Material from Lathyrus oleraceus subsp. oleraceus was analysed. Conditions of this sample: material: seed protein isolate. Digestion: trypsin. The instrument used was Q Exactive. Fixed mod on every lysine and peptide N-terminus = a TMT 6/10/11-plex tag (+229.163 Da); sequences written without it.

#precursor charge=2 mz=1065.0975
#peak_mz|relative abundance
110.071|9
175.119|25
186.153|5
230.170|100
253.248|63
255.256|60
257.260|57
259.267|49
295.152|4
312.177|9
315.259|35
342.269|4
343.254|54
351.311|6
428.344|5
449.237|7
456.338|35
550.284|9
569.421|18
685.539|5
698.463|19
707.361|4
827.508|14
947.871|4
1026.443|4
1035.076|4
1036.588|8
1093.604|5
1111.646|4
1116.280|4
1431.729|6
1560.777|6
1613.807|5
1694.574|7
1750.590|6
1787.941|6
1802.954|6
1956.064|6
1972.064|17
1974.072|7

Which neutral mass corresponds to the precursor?
2128.180 Da, which is the difference m/z − 1.00728 multiplied by 2.

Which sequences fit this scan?
ILLEEHEKETHHR
ID confidence: almost certain

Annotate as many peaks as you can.
110.071,imm. H
175.119,y1
230.170,intact tag
295.152,y2-NH3
312.177,y2
315.259,a1
343.254,b1
428.344,a2
449.237,y3
456.338,b2
550.284,y4
569.421,b3
698.463,b4
707.361,y9-H2O 2+
827.508,b5
1036.588,y6
1093.604,b7
1431.729,y9
1560.777,y10

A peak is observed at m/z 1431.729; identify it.
That's y9 at m/z 1431.729, in other words the last 9 residues (EHEKETHHR), charge 1+.